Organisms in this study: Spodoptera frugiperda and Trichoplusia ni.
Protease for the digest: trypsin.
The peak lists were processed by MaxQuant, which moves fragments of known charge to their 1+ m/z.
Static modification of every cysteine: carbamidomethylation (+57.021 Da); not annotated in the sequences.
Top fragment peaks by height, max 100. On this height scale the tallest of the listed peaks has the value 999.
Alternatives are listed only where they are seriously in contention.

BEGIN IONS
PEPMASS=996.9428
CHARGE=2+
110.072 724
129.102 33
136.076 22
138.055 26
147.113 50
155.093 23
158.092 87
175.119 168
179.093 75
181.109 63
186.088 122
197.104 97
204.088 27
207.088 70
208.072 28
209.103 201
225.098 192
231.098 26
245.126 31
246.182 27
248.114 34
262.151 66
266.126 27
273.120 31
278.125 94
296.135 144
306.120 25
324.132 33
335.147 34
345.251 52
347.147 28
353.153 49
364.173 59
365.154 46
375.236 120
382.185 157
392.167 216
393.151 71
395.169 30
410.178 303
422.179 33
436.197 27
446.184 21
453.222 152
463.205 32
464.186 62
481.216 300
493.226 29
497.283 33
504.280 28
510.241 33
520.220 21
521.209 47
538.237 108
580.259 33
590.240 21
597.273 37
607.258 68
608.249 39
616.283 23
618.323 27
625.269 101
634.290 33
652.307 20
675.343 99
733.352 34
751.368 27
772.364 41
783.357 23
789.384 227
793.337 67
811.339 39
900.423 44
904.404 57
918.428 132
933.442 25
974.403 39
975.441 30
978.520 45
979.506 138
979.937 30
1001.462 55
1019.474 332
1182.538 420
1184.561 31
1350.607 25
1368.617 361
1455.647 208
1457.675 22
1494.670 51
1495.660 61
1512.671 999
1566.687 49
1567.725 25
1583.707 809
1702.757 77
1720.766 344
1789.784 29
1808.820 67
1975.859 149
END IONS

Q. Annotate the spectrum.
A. [(175.119, "y1 +R"), (262.151, "y2 +S"), (375.236, "y3 +L"), (504.280, "y4 +E"), (618.323, "y5 +N"), (675.343, "y6 +G"), (789.384, "y7 +N"), (918.428, "y8 +E"), (1019.474, "y9 +T"), (510.241, "y9++"), (1182.538, "y10 +Y"), (1368.617, "y11 +W"), (1455.647, "y12 +S"), (1512.671, "y13 +G"), (1583.707, "y14 +A"), (1720.766, "y15 +H"), (904.404, "y16++ +S"), (186.088, "b2 +NA"), (273.120, "b3 +S"), (410.178, "b4 +H"), (481.216, "b5 +A"), (538.237, "b6 +G"), (625.269, "b7 +S"), (974.403, "b9 +WY"), (772.364, "y7-NH3"), (900.423, "y8-H2O"), (1001.462, "y9-H2O"), (1350.607, "y11-H2O"), (1494.670, "y13-H2O"), (1566.687, "y14-NH3"), (783.357, "y14-H2O++"), (1702.757, "y15-H2O"), (1789.784, "y16-H2O"), (392.167, "b4-H2O"), (393.151, "b4-NH3"), (463.205, "b5-H2O"), (464.186, "b5-NH3"), (521.209, "b6-NH3"), (607.258, "b7-H2O"), (793.337, "b8-H2O"), (158.092, "a2"), (245.126, "a3"), (382.185, "a4"), (453.222, "a5"), (597.273, "a7"), (181.109, "int. HA-CO"), (197.104, "int. SH-CO"), (207.088, "int. SH-H2O"), (209.103, "int. HA"), (225.098, "int. SH"), (231.098, "int. TE"), (266.126, "int. HAG"), (278.125, "int. ASH-H2O"), (296.135, "int. ASH"), (110.072, "imm(H)"), (136.076, "imm(Y)")]

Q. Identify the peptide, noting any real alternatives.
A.
1. NASHAGSWYTENGNELSR (high)

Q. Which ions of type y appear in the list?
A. y1, y2, y3, y4, y5, y6, y7, y8, y9, y10, y11, y12, y13, y14, y15 and y16.

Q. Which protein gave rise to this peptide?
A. Protein MEMO1 (LOC118281270, A0A9R0E0Y2, Spodoptera frugiperda), residues 5 to 22 (shared; other genes: 1).